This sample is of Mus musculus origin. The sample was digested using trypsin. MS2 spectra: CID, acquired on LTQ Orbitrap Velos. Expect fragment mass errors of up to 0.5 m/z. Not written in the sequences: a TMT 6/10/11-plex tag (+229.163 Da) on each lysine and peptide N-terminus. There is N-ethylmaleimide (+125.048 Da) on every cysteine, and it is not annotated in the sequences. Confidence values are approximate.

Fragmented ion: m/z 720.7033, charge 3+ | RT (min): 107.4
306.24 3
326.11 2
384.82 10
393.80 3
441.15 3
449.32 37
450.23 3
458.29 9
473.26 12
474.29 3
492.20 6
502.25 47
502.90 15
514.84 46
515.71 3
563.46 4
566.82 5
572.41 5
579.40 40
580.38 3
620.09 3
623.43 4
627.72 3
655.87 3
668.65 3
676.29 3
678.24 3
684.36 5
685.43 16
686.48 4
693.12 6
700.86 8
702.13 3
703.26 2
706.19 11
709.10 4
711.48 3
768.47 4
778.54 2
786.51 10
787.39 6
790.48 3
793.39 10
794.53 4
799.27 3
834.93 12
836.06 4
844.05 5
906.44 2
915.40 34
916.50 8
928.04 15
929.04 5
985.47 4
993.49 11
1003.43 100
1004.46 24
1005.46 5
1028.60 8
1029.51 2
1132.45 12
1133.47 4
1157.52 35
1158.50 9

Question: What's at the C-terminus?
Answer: R, arginine.

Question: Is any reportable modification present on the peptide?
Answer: No modifications to list.

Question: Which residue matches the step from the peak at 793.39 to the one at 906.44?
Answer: Observed difference: 113.05. Matching residue: leucine or isoleucine (L/I). Residue mass: 113.08.

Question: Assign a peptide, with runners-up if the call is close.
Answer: AGDVITELEPIDDAWMR [confident]

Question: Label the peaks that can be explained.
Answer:
306.24,y2
458.29,b7²⁺
473.26,b3
492.20,y3
502.25,y8²⁺
514.84,b8²⁺
566.82,y9²⁺
572.41,b4
579.40,b9²⁺
623.43,y10²⁺
678.24,y5
684.36,b11²⁺
685.43,b5
686.48,b5 M+1
768.47,b6-H2O
786.51,b6
787.39,b6 M+1
793.39,y6
794.53,y6 M+1
834.93,b14²⁺
906.44,y7
915.40,b7
916.50,b7 M+1
928.04,b15²⁺
993.49,b16²⁺
1003.43,y8
1004.46,y8 M+1
1028.60,b8
1029.51,b8 M+1
1132.45,y9
1133.47,y9 M+1
1157.52,b9
1158.50,b9 M+1